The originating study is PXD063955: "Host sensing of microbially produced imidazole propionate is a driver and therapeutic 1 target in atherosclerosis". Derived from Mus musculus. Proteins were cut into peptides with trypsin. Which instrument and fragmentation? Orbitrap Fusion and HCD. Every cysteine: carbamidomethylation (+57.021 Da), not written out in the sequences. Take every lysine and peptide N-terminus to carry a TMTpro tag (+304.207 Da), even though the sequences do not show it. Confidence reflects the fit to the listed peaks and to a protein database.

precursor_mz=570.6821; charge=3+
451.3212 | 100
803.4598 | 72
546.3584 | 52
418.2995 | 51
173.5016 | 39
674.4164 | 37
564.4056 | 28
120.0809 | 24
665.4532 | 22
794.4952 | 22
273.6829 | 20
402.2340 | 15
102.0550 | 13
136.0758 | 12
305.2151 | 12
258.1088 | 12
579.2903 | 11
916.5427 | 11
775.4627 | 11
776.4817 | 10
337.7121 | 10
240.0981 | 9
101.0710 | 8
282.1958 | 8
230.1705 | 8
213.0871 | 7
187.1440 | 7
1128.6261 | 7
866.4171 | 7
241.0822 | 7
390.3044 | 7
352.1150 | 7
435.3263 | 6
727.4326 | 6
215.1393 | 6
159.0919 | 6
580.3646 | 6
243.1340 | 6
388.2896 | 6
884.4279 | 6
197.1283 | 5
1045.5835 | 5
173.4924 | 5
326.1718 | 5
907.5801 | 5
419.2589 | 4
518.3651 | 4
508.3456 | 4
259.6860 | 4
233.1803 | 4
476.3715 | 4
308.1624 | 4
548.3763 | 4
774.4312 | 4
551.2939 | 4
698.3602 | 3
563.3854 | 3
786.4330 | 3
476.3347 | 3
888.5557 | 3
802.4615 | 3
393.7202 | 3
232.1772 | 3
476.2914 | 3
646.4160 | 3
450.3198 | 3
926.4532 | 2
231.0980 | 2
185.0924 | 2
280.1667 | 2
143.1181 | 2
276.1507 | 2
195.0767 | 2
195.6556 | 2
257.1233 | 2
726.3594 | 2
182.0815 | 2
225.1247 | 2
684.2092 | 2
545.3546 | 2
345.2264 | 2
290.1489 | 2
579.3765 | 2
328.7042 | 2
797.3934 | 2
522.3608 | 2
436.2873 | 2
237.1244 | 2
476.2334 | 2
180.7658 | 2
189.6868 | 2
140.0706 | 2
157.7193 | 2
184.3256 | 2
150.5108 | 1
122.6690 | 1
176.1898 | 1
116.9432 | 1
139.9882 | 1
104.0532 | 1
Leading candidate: LQQEIETLK [99%]
Mods: only the fixed ones
Share of listed intensity explained: 62%
Bond coverage: 8 of 8
Protein: Coiled-coil domain-containing protein 93 (Ccdc93, Q7TQK5)
Protein positions: 414-422
Measured neutral mass: 1709.024 Da
Annotation: imm(Q) (101.0710); imm(E) (102.0550); int TL-CO (187.1440); int TL-H2O (197.1283); int ET-H2O (213.0871); int TL (215.1393); int EI-H2O (225.1247); int ET (231.0980); int QE-H2O (240.0981); int EI (243.1340); int QQ (257.1233); int QE (258.1088); intact tag (305.2151); a1 (390.3044); b1 (418.2995); y1 (451.3212); a2 (518.3651); b2 (546.3584); y2 (564.4056); a3 (646.4160); y3 (665.4532); b3 (674.4164); a4 (775.4627); y4-H2O (776.4817); b4-NH3 (786.4330); y4 (794.4952); b4 (803.4598); y5 (907.5801); b5 (916.5427); b6 (1045.5835); b7-H2O (1128.6261)
Likely co-fragmented peptide: NCFASVFEK, charge 3, m/z 570.64; its peaks: b2 (579.2903); y2 (580.3646); b3 (726.3594); y3 (727.4326); b4 (797.3934); b5 (884.4279)